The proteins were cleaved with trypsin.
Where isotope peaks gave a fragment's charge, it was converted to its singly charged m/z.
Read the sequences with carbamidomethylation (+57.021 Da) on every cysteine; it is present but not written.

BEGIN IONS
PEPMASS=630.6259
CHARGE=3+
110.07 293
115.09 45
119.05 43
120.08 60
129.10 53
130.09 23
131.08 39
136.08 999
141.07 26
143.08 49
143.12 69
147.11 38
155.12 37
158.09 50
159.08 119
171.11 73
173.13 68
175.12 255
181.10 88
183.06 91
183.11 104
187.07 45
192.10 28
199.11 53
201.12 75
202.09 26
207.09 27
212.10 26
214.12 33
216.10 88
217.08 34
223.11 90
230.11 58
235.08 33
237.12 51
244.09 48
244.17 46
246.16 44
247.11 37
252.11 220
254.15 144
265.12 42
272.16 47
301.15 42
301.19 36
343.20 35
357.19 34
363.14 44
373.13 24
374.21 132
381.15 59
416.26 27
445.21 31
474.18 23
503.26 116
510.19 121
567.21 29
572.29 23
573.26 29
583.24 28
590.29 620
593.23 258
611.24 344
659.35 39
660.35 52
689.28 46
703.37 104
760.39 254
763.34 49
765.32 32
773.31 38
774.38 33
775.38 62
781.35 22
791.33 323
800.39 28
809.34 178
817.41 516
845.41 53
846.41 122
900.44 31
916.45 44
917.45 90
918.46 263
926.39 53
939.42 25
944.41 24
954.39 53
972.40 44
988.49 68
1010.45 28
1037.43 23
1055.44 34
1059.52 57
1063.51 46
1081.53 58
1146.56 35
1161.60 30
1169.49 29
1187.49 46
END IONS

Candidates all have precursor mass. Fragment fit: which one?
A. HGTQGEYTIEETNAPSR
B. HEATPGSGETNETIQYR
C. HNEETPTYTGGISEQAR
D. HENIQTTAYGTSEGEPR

Candidate C.

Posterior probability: 99%
Labelled peaks:
110.07  imm H
131.08  internal TG-CO
136.08  imm Y
141.07  internal TG-H2O
143.12  internal GI-CO
158.09  y1-NH3
159.08  internal TG
171.11  internal GI
173.13  internal IS-CO
175.12  y1
181.10  internal TP-H2O
183.11  internal IS-H2O
199.11  internal TP
201.12  internal IS
216.10  internal TGG
217.08  internal SE
235.08  b2-NH3
237.12  internal TY-CO
244.09  internal NE
246.16  y2
247.11  internal TY-H2O
252.11  b2
265.12  internal TY
357.19  y3-NH3
363.14  b3-H2O
373.13  internal NEE
374.21  y3
381.15  b3
474.18  internal NEET
503.26  y4
510.19  b4
573.26  y5-NH3
583.24  a5
590.29  y5
593.23  b5-H2O
611.24  b5
703.37  y6
760.39  y7
781.35  a7
791.33  b7-H2O
800.39  y8-NH3
809.34  b7
817.41  y8
918.46  y9
944.41  a8
954.39  b8-H2O
972.40  b8
1055.44  b9-H2O
1063.51  y10-H2O
1081.53  y10
1169.49  b11-H2O
1187.49  b11